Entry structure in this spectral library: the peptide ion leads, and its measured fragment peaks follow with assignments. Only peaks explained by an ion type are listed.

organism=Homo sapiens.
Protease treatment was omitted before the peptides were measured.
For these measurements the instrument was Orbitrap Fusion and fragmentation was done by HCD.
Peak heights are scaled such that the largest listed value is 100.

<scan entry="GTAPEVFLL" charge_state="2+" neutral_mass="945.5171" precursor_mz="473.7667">
<mz>84.044 86.096 120.081 131.081 132.102 141.066 141.102 159.076 169.097 199.108 201.124 212.103 219.149 227.103 229.119 230.114 233.165 245.186 247.145 261.160 298.140 326.172 360.229 392.255 397.209 438.199 456.210 491.322 527.283 537.268 555.278 586.324 674.351 684.336 702.347 717.419 787.435 788.452 797.420 815.431</mz>
<intensity>2 100 25 4 54 11 2 5 3 9 2 12 1 32 2 2 8 16 2 10 5 21 2 10 3 2 3 2 3 7 17 4 2 11 22 12 2 4 18 21</intensity>
<assignment>"imm. E-H2O" "imm. L/I" "imm. F" "a2" "y1" "b2-H2O" "internal AP-CO" "b2" "internal AP" "internal PE-CO" "internal EV-CO" "b3-H2O" "internal VF-CO" "internal PE" "internal EV" "b3" "internal FL-CO" "y2" "internal VF" "internal FL" "internal APE" "internal PEV" "internal VFL" "y3" "internal APEV" "b5-H2O" "b5" "y4" "a6" "b6-H2O" "b6" "internal PEVFL" "a7" "b7-H2O" "b7" "y6" "a8" "y7" "b8-H2O" "b8"</assignment>
</scan>
Confidence: 0.99

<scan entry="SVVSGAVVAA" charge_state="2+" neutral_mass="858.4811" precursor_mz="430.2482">
<mz>90.055 143.118 145.061 159.113 161.092 171.113 171.149 187.108 199.144 216.098 226.119 244.129 260.160 268.166 286.176 315.166 412.220 483.256 501.267 572.341 574.320 582.325 600.335 673.387 681.392 699.403 752.428 770.439</mz>
<intensity>29 10 7 100 96 15 7 67 5 24 10 7 8 6 11 35 8 36 27 6 6 28 44 16 16 39 5 7</intensity>
<assignment>"y1" "internal AV-CO" "internal SG" "a2" "y2" "internal AV" "internal VV-CO" "b2" "internal VV" "internal SGA" "internal VSG-H2O" "internal VSG" "y3" "b3-H2O" "b3" "internal VSGA" "b5-H2O" "b6-H2O" "b6" "a7" "y7" "b7-H2O" "b7" "y8" "b8-H2O" "b8" "b9-H2O" "b9"</assignment>
</scan>
Confidence: 0.99

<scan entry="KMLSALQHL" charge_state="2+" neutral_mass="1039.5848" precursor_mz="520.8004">
<mz>84.044 84.080 86.096 101.071 101.107 104.052 110.071 243.116 251.150 254.150 260.143 269.161 272.161 373.227 379.209 380.193 397.220 455.253 511.796 512.290 581.342 644.382 650.363 668.374 755.414 772.440 781.458 912.498</mz>
<intensity>8 100 44 8 6 7 78 5 10 8 5 40 8 6 8 8 5 10 7 12 7 5 6 19 4 16 28 23</intensity>
<assignment>"imm. Q-NH3" "imm. K-NH3" "imm. L/I" "imm. Q" "a1" "imm. M" "imm. H" "b2-NH3" "y2-H2O" "internal LSA-H2O" "b2" "y2" "internal LSA" "b3" "y3-H2O" "y3-NH3" "y3" "b8^2+" "p-H2O^2+" "p-NH3^2+" "y5" "b6" "y6-H2O" "y6" "b7-NH3" "b7" "y7" "y8"</assignment>
</scan>
Confidence: 0.99

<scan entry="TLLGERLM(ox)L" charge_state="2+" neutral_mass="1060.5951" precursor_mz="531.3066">
<mz>84.045 86.097 112.088 132.103 143.119 171.114 187.073 187.146 215.141 279.140 328.227 424.243 456.261 465.761 484.326 499.309 522.791 613.377 670.396 677.372 716.380 734.394 783.481 847.476</mz>
<intensity>3 50 3 7 6 3 2 100 46 2 6 11 3 8 2 3 3 2 26 5 5 42 27 83</intensity>
<assignment>"imm. E-H2O" "imm. L/I" "imm. R-NH3" "y1" "internal LG-CO" "internal LG" "internal GE" "a2" "b2" "y2" "b3" "y7^2+" "internal LGER" "b8^2+" "y4-CH4SO" "p-CH4SO^2+" "p-NH3^2+" "y5-CH4SO" "b6" "y5" "y6-H2O" "y6" "b7" "y7"</assignment>
</scan>
Confidence: 0.99

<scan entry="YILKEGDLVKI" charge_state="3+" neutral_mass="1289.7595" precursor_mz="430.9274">
<mz>132.102 136.076 228.171 240.135 242.187 243.171 249.160 258.145 260.197 277.155 284.088 286.140 302.099 359.266 371.229 385.209 415.183 425.254 451.272 472.350 498.809 507.815 564.357 644.399 755.431 773.441 819.427 883.524 901.536 1031.576</mz>
<intensity>7 84 3 2 6 4 54 1 13 17 5 6 6 4 2 2 4 3 9 3 3 100 22 4 9 13 3 2 7 2</intensity>
<assignment>"y1" "imm. Y" "internal VK" "internal KE-H2O" "y2-H2O" "y2-NH3" "a2" "internal KE" "y2" "b2" "internal EGD-H2O" "internal GDL" "internal EGD" "y3" "internal LKE" "internal GDLV" "internal EGDL" "p-NH3^3+" "y8^2+" "y4" "y9-H2O^2+" "y9^2+" "y10^2+" "y6" "y7-H2O" "y7" "b7" "y8-H2O" "y8" "b9"</assignment>
</scan>
Confidence: 0.99